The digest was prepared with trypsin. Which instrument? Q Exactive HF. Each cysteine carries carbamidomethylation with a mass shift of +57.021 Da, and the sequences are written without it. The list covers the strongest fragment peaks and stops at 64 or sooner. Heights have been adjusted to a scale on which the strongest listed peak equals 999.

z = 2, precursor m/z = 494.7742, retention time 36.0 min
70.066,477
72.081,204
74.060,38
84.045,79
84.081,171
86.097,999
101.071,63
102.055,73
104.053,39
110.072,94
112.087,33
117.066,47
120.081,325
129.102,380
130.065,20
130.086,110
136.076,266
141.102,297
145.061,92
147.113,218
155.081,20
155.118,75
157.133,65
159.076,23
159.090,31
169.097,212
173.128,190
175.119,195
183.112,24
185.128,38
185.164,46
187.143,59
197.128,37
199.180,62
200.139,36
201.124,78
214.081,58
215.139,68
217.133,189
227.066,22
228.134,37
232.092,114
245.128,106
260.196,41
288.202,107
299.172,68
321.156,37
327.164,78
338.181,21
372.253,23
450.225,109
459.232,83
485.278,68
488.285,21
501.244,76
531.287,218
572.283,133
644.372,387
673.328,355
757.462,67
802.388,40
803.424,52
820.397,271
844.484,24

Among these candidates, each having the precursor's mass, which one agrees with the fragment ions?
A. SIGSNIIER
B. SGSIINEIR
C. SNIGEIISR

Best fit: B
Matched ions (b and y): 3 for A, 8 for B and 1 for C.

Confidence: 0.99
Marked peaks: 175.119 [y1], 288.202 [y2], 531.287 [y4], 644.372 [y5], 757.462 [y6], 844.484 [y7], 145.061 [b2], 232.092 [b3], 214.081 [b3-H2O], 327.164 [b4-H2O], 117.066 [a2], 84.045 [E-H2O immonium], 86.097 [L/I immonium], 102.055 [E immonium], 112.087 [R-NH3 immonium]